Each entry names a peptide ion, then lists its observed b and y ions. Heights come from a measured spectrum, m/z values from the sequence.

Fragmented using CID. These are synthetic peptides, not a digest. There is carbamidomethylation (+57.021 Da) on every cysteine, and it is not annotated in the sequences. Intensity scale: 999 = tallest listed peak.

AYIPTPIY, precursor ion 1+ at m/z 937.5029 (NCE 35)
756.429 / 150 b7
703.403 / 80 y6
643.345 / 30 b6
590.318 / 999 y5
546.292 / 50 b5
493.266 / 20 y4
392.218 / 320 y3
348.192 / 20 b3

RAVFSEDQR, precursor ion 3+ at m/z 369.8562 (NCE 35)
690.357 / 51 b6
634.279 / 154 y5
561.314 / 205 b5
547.247 / 359 y4
476.230 / 77 y8++
474.282 / 666 b4
467.225 / 77 b8++
440.712 / 51 y7++
418.204 / 999 y3
403.196 / 179 b7++
391.177 / 128 y6++
345.682 / 410 b6++
327.214 / 410 b3
317.643 / 461 y5++
303.178 / 435 y2
281.161 / 282 b5++
274.127 / 205 y4++
237.645 / 102 b4++
228.146 / 26 b2
209.606 / 128 y3++
175.119 / 77 y1

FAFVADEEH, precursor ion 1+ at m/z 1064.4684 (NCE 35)
917.400 / 50 y8
909.399 / 999 b8
846.363 / 619 y7
780.356 / 320 b7
699.294 / 330 y6
651.314 / 140 b6
600.226 / 679 y5
536.287 / 160 b5
529.189 / 410 y4
465.250 / 100 b4
414.162 / 190 y3
366.181 / 80 b3